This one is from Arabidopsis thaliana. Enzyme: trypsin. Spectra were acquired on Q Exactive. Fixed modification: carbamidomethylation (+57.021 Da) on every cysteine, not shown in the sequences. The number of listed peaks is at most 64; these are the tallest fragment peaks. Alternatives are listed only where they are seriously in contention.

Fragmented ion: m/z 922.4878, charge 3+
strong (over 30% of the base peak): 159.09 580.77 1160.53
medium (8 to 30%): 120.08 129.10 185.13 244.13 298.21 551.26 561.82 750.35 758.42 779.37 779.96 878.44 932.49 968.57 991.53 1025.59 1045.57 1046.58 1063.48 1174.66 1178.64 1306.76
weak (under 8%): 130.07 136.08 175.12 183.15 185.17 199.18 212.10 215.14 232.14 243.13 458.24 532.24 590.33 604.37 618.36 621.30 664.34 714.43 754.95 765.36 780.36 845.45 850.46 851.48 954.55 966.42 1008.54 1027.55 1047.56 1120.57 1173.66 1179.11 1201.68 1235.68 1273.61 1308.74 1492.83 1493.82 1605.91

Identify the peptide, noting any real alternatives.
ILLGHTSFVGPLAWIPPTDEYPEGR
Confidence: near certain, 99%

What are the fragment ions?
immonium F = 120.08 | immonium Y = 136.08 | immonium W = 159.09 | y1 = 175.12 | int LA = 185.13 | a2 = 199.18 | y2 = 232.14 | y4 = 458.24 | y9(2+) = 532.24 | b11(2+) = 561.82 | y10(2+) = 580.77 | b12(2+) = 618.36 | y5 = 621.30 | y6 = 750.35 | b8-H2O = 851.48 | y8 = 966.42 | b9 = 968.57 | b19(2+) = 1008.54 | b10 = 1025.59 | y9 = 1063.48 | y10 = 1160.53 | y11 = 1273.61 | b13 = 1306.76 | b14 = 1492.83 | b15 = 1605.91

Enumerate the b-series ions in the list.
b9, b10, b11, b12, b13, b14, b15 and b19.